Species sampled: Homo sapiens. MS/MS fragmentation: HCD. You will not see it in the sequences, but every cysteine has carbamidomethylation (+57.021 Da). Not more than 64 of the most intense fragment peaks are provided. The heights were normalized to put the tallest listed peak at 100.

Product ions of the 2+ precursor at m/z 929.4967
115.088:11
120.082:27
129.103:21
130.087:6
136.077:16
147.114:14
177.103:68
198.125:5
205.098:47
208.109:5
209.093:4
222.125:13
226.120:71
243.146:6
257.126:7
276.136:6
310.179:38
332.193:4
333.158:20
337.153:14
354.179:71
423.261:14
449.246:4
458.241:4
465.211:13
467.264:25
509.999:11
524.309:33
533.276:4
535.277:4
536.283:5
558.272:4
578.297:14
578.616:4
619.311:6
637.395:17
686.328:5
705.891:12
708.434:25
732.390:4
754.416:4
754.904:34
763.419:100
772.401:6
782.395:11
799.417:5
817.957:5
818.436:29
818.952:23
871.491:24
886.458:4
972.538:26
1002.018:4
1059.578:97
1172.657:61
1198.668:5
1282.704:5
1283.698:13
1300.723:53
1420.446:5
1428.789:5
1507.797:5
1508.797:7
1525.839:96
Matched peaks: imm(F) 120.082 | y1-H2O 129.103 | y1-NH3 130.087 | imm(Y) 136.077 | y1 147.114 | a2 177.103 | int. QP-CO 198.125 | b2 205.098 | int. QP 226.120 | int. QQ 257.126 | int. FQ 276.136 | y2 310.179 | b3 333.158 | int. QPQ 354.179 | y3 423.261 | int. TYAL 449.246 | int. PQQL 467.264 | y4 524.309 | b5 558.272 | y5 637.395 | b6 686.328 | y12-H2O 2+ 705.891 | y6 708.434 | y13-H2O 2+ 754.416 | y13-NH3 2+ 754.904 | y13 2+ 763.419 | b7-NH3 782.395 | b7 799.417 | y14-H2O 2+ 818.436 | y7 871.491 | b8 886.458 | y8 972.538 | y9 1059.578 | y10 1172.657 | y11-H2O 1282.704 | y11-NH3 1283.698 | y11 1300.723 | y12 1428.789 | y13-NH3 1508.797 | y13 1525.839
Ranked matches: {"GFQPQQLSTYALTLYK": "very high, 99%"}
Formula: C87H132N20O25 | Calculated mass: 1856.9672 Da | Mass error: +6.2 ppm | Explained intensity: 86% | Cleavages seen: 14 of 15 | Observed mass: 1856.979 Da